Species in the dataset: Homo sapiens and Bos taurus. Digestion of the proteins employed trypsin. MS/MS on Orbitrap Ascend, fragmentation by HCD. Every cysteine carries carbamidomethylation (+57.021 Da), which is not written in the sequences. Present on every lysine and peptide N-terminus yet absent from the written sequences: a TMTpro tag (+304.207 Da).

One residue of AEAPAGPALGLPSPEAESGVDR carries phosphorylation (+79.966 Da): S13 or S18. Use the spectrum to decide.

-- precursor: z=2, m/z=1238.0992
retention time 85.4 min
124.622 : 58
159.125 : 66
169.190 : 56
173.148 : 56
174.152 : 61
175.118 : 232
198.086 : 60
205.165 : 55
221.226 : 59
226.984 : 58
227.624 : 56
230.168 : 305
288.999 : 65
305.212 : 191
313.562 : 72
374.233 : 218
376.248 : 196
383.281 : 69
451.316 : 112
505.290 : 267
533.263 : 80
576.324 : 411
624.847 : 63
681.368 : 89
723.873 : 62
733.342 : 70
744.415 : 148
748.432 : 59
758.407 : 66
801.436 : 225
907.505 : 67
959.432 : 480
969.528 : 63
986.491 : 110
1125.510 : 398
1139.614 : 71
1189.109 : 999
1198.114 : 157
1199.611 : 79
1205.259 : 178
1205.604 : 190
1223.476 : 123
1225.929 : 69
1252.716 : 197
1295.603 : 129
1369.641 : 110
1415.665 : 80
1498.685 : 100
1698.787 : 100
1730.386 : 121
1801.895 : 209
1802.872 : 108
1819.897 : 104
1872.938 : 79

The modified residue is S13: AEAPAGPALGLPS(ph)PEAESGVDR. The fragment evidence, y5 at 533.263, y7 at 733.342 and y9 at 959.432, agrees with S13 but not with S18.

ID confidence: 99%
Peak assignments: y1 at 175.118 | whole tag at 305.212 | b1 at 376.248 | b2 at 505.290 | y5 at 533.263 | b3 at 576.324 | y7 at 733.342 | b5 at 744.415 | b6 at 801.436 | y9 at 959.432 | b8 at 969.528 | y11-H3PO4 at 1125.510 | precursor-H3PO4²⁺ at 1189.109 | y11 at 1223.476 | b11 at 1252.716 | y13-H3PO4 at 1295.603 | y19-H3PO4 at 1801.895 | y20-H3PO4 at 1872.938